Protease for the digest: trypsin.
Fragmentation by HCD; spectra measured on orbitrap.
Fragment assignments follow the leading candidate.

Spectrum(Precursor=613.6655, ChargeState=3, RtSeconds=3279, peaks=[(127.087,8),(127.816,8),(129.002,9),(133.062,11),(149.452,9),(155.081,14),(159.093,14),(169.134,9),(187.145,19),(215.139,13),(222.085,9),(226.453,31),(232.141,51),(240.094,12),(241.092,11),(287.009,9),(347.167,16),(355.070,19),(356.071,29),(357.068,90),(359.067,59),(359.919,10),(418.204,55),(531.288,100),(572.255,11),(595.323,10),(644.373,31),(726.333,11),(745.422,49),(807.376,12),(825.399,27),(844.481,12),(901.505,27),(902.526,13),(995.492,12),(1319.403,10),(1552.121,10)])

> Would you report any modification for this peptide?
No modification to report.

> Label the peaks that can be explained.
232.14 = y2 +GR | 347.17 = y3 +D | 418.20 = y4 +A | 531.29 = y5 +I | 644.37 = y6 +L | 745.42 = y7 +T | 844.48 = y8 +V | 901.51 = y9 +G | 155.08 = b2 +GP | 726.33 = b7 | 825.40 = b8 +V | 995.49 = b10 +LG | 127.09 = a2 | 187.15 = int. TL-CO | 215.14 = int. TL

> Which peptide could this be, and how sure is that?
GPVDEDLVLGVTLIADGR
Confidence: 0.99